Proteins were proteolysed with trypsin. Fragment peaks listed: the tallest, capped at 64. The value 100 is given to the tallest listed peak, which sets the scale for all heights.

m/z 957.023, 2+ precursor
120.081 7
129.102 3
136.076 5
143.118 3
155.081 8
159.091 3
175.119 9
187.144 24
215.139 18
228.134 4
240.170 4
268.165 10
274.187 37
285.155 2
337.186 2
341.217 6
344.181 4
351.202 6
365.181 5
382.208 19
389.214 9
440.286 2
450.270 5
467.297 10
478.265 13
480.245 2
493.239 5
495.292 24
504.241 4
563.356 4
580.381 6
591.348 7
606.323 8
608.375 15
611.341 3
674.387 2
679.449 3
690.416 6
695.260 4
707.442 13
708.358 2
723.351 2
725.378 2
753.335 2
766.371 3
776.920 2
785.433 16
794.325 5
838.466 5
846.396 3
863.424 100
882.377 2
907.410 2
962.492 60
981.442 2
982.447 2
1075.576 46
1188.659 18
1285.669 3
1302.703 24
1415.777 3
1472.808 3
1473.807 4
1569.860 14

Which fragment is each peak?
175.119: y(1) +R, 274.187: y(2) +V, 389.214: y(3) +D, 504.241: y(4) +D, 766.371: y(6) +YV, 863.424: y(7) +P, 962.492: y(8) +V, 1075.576: y(9) +I, 1188.659: y(10) +I, 1302.703: y(11) +N, 1415.777: y(12) +L, 1472.808: y(13) +G, 1569.860: y(14) +P, 785.433: y(14)++, 215.139: b(2) +TL, 344.181: b(3) +E, 611.341: b(6) +PGL, 725.378: b(7) +N, 838.466: b(8) +I, 846.396: y(7)-NH3, 1285.669: y(11)-NH3, 776.920: y(14)-NH3++, 480.245: b(5)-H2O, 708.358: b(7)-NH3, 187.144: a(2), 155.081: internal PG, 228.134: internal LN, 268.165: internal PGL, 285.155: internal GLN, 341.217: internal LNI, 382.208: internal PGLN, 440.286: internal NIIV, 495.292: internal PGLNI, 608.375: internal PGLNII, 136.076: imm. Y, 1473.807: y(13) iso1

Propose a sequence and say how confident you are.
{"TLEPGLNIIVPYVDDVR": 0.99}